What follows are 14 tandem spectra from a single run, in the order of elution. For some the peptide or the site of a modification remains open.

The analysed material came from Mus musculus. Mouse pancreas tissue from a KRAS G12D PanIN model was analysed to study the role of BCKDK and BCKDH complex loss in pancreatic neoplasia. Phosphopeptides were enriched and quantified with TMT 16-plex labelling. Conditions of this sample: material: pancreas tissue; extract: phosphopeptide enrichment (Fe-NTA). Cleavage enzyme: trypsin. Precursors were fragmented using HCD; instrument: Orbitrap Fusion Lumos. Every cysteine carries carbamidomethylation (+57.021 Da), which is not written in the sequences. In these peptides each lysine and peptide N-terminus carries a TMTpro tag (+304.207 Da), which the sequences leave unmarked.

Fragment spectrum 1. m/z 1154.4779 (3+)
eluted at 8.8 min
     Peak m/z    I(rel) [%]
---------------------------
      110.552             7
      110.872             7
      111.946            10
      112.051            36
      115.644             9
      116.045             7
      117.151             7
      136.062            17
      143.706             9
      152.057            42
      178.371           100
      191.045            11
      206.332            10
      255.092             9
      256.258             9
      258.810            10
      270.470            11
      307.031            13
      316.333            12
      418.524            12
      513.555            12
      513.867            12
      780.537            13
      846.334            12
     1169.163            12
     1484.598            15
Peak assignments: nothing assigned
Top candidate: no peptide assigned

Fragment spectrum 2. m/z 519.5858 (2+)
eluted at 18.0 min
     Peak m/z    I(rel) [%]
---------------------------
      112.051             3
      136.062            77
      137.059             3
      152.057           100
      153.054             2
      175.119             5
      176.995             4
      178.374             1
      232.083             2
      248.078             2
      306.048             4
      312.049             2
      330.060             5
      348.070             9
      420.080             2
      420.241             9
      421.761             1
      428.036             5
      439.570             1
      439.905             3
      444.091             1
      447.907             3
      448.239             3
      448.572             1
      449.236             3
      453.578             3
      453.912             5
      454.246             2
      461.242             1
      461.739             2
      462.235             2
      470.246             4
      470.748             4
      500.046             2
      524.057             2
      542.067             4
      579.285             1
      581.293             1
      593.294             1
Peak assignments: nothing assigned
Top candidate: no confident match

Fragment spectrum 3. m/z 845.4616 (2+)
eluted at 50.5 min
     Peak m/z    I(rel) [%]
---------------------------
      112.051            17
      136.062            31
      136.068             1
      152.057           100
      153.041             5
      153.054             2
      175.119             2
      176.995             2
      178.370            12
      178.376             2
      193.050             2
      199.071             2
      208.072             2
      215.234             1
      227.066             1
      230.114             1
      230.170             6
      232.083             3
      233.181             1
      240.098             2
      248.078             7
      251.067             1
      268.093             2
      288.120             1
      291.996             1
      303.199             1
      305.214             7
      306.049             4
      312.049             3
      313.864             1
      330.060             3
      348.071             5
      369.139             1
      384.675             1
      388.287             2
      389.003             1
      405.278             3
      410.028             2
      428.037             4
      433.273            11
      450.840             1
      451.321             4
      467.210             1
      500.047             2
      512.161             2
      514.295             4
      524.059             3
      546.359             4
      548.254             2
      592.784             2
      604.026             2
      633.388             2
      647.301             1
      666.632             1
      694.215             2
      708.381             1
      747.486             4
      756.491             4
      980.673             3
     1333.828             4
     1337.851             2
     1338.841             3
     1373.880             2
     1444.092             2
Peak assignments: nothing assigned
Top candidate: no confident match

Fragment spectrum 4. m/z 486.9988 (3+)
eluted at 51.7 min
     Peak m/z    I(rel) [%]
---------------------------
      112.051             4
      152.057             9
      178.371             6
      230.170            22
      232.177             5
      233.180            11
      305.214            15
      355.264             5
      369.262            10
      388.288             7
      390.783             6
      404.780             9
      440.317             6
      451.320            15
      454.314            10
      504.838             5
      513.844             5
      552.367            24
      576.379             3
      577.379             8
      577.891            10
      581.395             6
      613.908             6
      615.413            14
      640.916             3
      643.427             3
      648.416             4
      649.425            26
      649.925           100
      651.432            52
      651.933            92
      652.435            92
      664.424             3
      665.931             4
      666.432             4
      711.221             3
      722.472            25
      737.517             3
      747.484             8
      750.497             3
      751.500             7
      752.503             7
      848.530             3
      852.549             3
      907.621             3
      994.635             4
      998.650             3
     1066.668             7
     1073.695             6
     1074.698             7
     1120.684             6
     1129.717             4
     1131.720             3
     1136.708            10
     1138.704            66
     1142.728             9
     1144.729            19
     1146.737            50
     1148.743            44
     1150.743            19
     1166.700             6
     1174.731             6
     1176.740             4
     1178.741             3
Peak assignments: nothing assigned
Top candidate: no confident match

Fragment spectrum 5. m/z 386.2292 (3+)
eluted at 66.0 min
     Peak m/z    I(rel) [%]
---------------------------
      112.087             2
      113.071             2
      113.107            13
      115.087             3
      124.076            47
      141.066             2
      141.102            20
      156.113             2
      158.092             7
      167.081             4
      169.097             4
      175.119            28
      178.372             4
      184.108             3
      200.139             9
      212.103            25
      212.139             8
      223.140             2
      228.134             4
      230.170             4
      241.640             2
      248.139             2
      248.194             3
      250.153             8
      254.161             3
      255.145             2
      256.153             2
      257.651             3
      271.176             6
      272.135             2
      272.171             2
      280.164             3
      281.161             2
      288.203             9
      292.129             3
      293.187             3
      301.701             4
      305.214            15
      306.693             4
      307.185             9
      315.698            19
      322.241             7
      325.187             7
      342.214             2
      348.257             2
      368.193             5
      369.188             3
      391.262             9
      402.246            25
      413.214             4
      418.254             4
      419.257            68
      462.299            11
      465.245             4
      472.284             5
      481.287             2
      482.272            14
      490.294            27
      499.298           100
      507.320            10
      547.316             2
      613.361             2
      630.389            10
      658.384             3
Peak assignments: nothing assigned
Top candidate: unassigned

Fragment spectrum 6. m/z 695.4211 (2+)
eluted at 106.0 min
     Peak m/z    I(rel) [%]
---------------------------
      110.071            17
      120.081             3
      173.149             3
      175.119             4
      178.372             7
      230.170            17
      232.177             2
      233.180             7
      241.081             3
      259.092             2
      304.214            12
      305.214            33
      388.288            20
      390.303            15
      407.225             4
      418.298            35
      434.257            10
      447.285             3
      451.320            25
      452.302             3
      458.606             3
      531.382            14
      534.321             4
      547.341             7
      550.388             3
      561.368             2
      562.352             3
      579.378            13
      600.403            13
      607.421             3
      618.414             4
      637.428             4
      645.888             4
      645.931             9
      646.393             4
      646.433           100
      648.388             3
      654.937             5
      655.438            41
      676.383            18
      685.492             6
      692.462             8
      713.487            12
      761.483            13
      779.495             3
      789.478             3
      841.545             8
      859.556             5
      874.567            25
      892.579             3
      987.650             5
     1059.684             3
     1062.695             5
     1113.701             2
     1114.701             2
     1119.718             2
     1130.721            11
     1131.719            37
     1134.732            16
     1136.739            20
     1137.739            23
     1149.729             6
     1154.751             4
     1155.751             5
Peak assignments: nothing assigned
Top candidate: unidentified

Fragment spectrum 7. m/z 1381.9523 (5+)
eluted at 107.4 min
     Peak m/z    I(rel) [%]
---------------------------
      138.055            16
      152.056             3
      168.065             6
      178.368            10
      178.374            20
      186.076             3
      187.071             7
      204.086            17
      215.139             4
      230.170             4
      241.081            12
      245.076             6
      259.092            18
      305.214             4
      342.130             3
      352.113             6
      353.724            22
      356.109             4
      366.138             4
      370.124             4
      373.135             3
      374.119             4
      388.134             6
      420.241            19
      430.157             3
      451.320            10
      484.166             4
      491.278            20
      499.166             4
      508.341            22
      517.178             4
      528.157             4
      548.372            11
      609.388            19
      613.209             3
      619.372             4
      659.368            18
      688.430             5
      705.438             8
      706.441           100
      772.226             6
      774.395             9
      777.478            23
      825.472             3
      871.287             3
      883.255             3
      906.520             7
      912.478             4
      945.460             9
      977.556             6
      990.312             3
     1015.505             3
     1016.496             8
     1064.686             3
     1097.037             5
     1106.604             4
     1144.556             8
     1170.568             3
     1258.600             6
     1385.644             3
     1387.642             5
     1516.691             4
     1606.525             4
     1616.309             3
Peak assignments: nothing assigned
Top candidate: no confident match

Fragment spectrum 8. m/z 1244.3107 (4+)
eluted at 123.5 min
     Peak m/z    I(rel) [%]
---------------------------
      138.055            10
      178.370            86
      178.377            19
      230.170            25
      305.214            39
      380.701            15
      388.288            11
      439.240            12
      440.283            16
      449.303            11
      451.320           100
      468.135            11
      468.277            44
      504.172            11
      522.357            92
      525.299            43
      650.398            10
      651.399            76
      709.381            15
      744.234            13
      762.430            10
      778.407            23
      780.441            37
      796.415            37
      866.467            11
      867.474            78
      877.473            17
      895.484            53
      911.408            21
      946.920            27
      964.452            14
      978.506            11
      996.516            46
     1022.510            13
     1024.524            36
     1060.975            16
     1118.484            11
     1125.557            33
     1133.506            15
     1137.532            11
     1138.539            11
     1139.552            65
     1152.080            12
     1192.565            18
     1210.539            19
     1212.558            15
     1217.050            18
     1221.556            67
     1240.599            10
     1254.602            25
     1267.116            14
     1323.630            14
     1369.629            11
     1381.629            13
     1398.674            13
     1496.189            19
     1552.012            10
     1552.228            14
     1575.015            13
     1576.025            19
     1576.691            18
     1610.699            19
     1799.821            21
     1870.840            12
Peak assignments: nothing assigned
Top candidate: unassigned

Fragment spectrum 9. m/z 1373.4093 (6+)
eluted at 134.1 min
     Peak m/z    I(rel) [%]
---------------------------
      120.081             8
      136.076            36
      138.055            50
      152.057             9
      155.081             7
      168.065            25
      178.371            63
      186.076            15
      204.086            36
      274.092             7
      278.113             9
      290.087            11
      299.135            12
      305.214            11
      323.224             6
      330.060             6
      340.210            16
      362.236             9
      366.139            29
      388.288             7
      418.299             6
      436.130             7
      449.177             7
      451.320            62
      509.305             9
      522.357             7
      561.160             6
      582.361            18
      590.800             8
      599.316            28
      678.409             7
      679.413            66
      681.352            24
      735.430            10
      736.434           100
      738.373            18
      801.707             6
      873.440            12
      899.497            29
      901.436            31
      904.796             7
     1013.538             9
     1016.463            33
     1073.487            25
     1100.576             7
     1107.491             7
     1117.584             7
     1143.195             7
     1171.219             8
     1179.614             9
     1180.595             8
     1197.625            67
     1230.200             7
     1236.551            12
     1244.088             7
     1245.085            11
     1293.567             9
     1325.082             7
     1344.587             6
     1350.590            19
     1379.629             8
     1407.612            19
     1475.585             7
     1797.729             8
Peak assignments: nothing assigned
Top candidate: not identified

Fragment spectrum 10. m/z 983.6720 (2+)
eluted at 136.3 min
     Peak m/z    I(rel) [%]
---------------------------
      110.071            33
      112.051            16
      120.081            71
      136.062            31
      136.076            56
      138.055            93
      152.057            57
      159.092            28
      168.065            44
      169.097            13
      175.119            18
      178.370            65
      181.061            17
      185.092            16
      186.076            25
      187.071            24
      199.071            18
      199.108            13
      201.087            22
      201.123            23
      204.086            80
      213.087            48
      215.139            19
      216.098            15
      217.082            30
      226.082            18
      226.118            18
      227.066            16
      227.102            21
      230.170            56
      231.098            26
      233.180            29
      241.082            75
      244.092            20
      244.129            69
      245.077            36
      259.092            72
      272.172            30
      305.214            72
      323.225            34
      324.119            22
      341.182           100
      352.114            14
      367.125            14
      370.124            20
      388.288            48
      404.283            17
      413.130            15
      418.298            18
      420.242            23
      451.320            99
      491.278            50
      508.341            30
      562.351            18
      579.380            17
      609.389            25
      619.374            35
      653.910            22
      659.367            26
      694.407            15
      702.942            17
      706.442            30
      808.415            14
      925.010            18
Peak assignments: nothing assigned
Top candidate: none found

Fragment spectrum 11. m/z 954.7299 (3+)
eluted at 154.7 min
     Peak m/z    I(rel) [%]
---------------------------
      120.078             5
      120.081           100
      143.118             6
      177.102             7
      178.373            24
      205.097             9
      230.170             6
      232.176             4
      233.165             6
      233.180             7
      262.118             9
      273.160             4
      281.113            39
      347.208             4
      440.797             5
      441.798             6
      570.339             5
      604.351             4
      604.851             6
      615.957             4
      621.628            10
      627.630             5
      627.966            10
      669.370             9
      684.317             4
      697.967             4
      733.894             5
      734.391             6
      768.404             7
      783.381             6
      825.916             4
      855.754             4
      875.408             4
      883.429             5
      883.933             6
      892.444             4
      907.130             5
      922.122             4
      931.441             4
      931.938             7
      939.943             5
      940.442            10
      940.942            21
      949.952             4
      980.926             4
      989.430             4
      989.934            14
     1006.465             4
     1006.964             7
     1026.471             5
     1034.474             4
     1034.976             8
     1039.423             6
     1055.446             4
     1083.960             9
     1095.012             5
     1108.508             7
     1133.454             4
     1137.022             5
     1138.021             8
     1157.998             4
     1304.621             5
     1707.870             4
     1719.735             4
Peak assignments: nothing assigned
Top candidate: no confident match

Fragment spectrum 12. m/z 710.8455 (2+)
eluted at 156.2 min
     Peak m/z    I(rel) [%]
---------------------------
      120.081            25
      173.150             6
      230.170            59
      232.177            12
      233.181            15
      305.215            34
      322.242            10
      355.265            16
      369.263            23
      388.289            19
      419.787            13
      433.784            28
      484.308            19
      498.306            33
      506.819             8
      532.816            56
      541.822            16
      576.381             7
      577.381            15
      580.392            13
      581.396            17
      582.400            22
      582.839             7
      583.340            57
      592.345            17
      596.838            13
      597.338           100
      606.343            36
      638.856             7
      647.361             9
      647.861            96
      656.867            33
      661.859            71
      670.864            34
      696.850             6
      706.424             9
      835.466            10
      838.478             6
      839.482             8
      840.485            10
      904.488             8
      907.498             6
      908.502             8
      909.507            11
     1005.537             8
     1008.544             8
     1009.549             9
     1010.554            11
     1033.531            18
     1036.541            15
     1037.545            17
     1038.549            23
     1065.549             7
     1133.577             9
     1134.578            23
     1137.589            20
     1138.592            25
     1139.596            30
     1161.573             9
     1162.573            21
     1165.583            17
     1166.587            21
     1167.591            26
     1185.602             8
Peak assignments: nothing assigned
Top candidate: unidentified

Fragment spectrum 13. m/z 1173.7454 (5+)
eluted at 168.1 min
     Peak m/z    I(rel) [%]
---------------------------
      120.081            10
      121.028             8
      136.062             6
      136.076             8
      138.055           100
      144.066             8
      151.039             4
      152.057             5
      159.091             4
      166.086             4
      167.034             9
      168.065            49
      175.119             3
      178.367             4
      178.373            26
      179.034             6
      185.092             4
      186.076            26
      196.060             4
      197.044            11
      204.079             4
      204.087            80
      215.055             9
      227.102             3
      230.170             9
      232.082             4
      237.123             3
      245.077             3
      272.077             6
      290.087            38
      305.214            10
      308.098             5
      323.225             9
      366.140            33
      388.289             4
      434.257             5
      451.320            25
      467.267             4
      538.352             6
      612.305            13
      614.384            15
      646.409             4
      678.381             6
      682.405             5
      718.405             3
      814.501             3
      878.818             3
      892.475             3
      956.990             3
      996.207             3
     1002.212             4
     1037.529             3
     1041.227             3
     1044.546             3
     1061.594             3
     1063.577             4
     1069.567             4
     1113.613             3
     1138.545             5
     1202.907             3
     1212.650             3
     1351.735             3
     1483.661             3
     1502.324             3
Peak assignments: nothing assigned
Top candidate: none found

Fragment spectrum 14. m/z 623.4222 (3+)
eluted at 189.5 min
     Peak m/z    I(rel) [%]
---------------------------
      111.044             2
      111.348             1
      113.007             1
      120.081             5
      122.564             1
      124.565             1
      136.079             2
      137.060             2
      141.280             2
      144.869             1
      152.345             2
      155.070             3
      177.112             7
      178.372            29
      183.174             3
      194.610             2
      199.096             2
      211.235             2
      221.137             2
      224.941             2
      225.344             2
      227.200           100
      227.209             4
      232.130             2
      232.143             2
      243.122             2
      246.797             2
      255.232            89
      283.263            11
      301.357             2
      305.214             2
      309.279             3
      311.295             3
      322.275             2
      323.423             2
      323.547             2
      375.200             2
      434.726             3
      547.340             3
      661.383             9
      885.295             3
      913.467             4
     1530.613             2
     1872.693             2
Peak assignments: nothing assigned
Top candidate: not identified